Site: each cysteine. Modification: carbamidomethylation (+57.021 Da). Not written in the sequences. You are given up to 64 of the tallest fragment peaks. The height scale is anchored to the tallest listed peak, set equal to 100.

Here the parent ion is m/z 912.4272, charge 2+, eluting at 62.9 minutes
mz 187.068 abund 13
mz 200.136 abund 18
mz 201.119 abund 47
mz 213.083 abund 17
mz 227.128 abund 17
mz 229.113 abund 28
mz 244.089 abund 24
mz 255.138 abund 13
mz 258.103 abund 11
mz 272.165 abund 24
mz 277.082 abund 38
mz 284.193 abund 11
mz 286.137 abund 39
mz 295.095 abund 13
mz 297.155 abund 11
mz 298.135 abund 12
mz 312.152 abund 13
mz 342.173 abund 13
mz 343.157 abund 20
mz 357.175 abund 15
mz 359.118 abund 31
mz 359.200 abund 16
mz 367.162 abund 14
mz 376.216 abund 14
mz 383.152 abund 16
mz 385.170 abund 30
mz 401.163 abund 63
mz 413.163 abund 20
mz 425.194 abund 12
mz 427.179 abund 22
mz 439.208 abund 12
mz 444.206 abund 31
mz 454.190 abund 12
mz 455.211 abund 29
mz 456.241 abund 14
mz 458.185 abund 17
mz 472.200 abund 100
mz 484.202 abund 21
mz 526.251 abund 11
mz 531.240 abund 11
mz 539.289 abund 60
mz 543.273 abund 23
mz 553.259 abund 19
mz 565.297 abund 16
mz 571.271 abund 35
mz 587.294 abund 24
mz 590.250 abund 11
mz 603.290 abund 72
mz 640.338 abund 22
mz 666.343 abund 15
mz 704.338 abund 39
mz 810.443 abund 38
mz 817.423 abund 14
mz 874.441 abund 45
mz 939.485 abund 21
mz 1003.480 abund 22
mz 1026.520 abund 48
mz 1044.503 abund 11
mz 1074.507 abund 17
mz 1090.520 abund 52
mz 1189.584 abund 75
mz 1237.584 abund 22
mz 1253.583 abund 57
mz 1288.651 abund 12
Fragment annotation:
mz,ion
286.137,b3+
342.173,y3-NH3+
343.157,GDAV internal
357.175,LGDA internal
359.200,y3+
383.152,b4-H2O+
401.163,b4+
444.206,a5+
454.190,b5-H2O+
472.200,b5+
539.289,y5-CH4SO+
543.273,a6+
553.259,b6-H2O+
571.271,b6+
603.290,y5+
640.338,y6-CH4SO+
704.338,y6+
810.443,y8-CH4SO+
817.423,y7+
874.441,y8+
939.485,y9-CH4SO+
1003.480,y9+
1026.520,y10-CH4SO+
1090.520,y10+
1189.584,y11-CH4SO+
1253.583,y11+
1288.651,y12-CH4SO+
Hits:
#1 DLGDAVYSEGLTPM[Oxidation]SPR (prob. 98%)
Mods: oxidation on M14 | Elemental formula: C77H122N20O29S | Bond coverage: 11 of 16 | Order taken from the database: D1-G3, P13-M14, S15-R17

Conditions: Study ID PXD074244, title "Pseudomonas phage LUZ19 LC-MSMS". Sample source (organism): Pseudomonas phage LUZ19. SDT buffer lysis (SDS, DTT, 95°C), FASP trypsin digestion; nanoLC on Acclaim PepMap C18 (100 min gradient) with Impact II QTOF, CaptiveSpray nanoBooster, data-dependent CID MS/MS. Proteolysis was carried out with trypsin. Data were collected on impact II.